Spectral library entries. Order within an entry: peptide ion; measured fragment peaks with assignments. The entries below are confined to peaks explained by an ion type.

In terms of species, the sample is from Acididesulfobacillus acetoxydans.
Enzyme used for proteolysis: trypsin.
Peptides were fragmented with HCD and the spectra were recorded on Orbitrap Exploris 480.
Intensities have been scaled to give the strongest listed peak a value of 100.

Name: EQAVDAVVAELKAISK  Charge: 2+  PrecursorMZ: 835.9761
(101.072,10.1) immonium Q
(102.055,12.9) a(1)
(129.103,23.3) y(1)-H2O
(143.118,13.7) int(AV-CO)
(171.113,9.9) int(AV)
(185.130,10.2) int(AI)
(234.148,29.9) y(2)
(240.100,58.0) b(2)-H2O
(258.111,59.0) b(2)
(286.142,21.3) int(AVD)
(311.137,87.8) b(3)-H2O
(329.147,82.6) b(3)
(347.228,10.1) y(3)
(410.206,24.3) b(4)-H2O
(418.268,22.1) y(4)
(525.233,31.2) b(5)-H2O
(546.361,10.5) y(5)
(596.269,31.9) b(6)-H2O
(614.287,20.7) b(6)
(659.451,22.6) y(6)
(695.336,11.8) b(7)-H2O
(707.424,20.4) y(14)(2+)
(788.503,19.9) y(7)
(826.980,41.1) precursor-H2O(2+)
(827.468,56.7) precursor-NH3(2+)
(859.535,69.1) y(8)
(958.604,100.0) y(9)
(1057.665,45.5) y(10)
(1128.709,31.8) y(11)
(1243.735,99.2) y(12)
(1342.807,34.5) y(13)
(1413.852,32.8) y(14)
(1414.848,40.3) y(14) iso1
Match confidence: confident, 99%

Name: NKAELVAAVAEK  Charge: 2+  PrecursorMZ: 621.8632
(102.056,8.8) immonium E
(129.103,100.0) y(1)-H2O
(130.087,8.7) y(1)-NH3
(147.113,17.1) y(1)
(226.121,18.3) b(2)-NH3
(243.144,21.4) b(2)
(314.182,12.5) b(3)
(347.195,8.4) y(3)
(564.835,10.3) y(11)(2+)
(570.331,24.6) y(6)-H2O
(588.339,12.6) y(6)
(655.382,9.3) b(6)
(687.405,14.9) y(7)
(800.490,16.7) y(8)
(929.532,35.4) y(9)
(1000.576,48.7) y(10)
Match confidence: confident, 99%